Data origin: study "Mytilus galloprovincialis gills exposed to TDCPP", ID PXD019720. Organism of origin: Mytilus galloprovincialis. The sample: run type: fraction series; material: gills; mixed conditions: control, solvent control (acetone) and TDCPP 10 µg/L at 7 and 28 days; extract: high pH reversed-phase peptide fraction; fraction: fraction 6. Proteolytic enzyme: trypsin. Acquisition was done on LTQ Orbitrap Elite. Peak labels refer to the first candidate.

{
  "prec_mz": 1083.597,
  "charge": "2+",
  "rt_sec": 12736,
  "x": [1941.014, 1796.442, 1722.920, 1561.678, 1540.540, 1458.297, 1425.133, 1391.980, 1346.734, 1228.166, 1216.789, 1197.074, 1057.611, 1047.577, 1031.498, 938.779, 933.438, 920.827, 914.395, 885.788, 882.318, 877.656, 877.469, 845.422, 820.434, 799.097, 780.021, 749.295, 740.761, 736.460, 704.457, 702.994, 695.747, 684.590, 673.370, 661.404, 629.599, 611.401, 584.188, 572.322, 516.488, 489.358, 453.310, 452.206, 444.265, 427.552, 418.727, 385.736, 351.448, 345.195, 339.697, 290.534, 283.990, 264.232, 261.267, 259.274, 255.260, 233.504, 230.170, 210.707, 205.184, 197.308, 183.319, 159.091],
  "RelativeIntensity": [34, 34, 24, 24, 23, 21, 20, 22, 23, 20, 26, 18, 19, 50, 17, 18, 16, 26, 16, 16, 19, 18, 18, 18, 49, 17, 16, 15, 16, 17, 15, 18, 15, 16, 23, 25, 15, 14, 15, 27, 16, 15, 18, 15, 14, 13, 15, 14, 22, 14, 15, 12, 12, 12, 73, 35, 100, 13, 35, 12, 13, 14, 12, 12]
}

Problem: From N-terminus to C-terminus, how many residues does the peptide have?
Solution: 15 residues in total.

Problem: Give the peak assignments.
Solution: y8 (1047.577) | b5 (820.434) | cleaved tag (230.170) | b3 (572.322) | y4 (661.404) | y13 (1722.920) | y10 (1346.734) | b4 (673.370) | y6 (877.469) | y2 (489.358) | b2 (444.265) | b1 (345.195) | imm W (159.091)

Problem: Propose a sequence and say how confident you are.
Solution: [TMT6plex]-DVQTFWLGITDGDLK[TMT6plex] (very strong)